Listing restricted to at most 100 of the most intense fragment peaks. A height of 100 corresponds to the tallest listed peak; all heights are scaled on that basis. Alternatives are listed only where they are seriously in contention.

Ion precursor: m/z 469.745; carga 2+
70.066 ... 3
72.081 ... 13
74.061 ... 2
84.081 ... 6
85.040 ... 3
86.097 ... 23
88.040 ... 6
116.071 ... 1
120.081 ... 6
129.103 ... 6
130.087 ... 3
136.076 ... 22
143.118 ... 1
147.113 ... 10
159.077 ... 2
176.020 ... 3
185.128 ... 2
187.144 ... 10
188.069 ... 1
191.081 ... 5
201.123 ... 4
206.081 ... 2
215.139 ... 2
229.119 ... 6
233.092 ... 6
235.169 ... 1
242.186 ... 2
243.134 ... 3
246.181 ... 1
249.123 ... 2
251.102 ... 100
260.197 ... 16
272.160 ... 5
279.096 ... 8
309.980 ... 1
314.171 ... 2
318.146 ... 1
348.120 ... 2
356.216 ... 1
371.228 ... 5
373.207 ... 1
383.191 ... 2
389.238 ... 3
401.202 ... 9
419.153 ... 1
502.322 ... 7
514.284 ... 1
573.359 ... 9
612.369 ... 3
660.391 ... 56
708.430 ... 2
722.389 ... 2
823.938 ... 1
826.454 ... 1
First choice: DYSALELK
Probability correct: 50%
Other possibilities: DYSALEIK [50%]
Leucine and isoleucine cannot be told apart here.
Matched peaks for the leading candidate:
147.113: y1+
260.197: y2+
389.238: y3+
502.322: y4+
573.359: y5+
660.391: y6+
279.096: b2+
129.103: y1-H2O+
130.087: y1-NH3+
242.186: y2-H2O+
371.228: y3-H2O+
348.120: b3-H2O+
419.153: b4-H2O+
88.040: a1+
251.102: a2+
159.077: internal-SA
185.128: internal-AL
215.139: internal-LE-CO
243.134: internal-LE
272.160: internal-SAL
314.171: internal-ALE
356.216: internal-LEL
401.202: internal-SALE
84.081: immonium K-NH3
86.097: immonium L/I
136.076: immonium Y

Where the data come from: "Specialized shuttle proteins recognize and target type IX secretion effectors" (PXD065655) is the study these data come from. Species: Flavobacterium johnsoniae. Sample details: strain: CJ1827 (streptomycin-resistant derivative of ATCC 17061); material: cell lysate; medium: Casitone Yeast Extract (CYE); extract: anti-GFP co-immunoprecipitation after DSSO cross-linking. The sample was digested using trypsin. Instrument | Q Exactive Plus. Fragment m/z values are singly charged equivalents where a charge could be assigned, and as recorded otherwise.